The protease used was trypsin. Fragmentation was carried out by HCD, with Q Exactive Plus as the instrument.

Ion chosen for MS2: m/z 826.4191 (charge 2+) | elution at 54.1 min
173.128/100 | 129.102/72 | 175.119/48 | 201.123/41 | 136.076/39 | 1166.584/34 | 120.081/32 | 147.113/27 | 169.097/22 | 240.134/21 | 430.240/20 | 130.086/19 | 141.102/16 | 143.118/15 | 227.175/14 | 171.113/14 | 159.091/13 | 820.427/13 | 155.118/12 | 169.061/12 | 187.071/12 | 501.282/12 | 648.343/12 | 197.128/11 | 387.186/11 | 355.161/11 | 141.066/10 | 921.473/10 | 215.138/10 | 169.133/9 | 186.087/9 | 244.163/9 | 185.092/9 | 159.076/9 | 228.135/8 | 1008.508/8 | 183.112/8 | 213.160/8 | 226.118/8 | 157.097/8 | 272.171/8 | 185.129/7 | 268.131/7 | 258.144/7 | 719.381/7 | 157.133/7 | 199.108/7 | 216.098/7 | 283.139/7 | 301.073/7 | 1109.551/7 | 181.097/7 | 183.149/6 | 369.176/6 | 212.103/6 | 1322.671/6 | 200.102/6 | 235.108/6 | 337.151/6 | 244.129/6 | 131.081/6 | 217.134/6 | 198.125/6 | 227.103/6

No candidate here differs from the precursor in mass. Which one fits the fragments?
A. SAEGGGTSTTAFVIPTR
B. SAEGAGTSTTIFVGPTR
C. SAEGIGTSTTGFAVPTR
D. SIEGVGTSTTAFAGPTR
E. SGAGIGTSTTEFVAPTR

Candidate D, SIEGVGTSTTAFAGPTR.

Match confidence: 99%
Interpreted peaks:
ion	m/z
a2	173.128
int GV-CO	129.102
y1	175.119
b2	201.123
y12	1166.584
imm(F)	120.081
int VGT-H2O	240.134
y4	430.240
int PT-CO	171.113
y8	820.427
int EG-H2O	169.061
int EG	187.071
y5	501.282
y6	648.343
b4	387.186
int GT-H2O	141.066
y9	921.473
int GT	159.076
y10	1008.508
b2-H2O	183.112
int AGP	226.118
int GV	157.097
int VGT	258.144
y7	719.381
int PT	199.108
y11	1109.551
int PT-H2O	181.097
b4-H2O	369.176
y14	1322.671
int GT-CO	131.081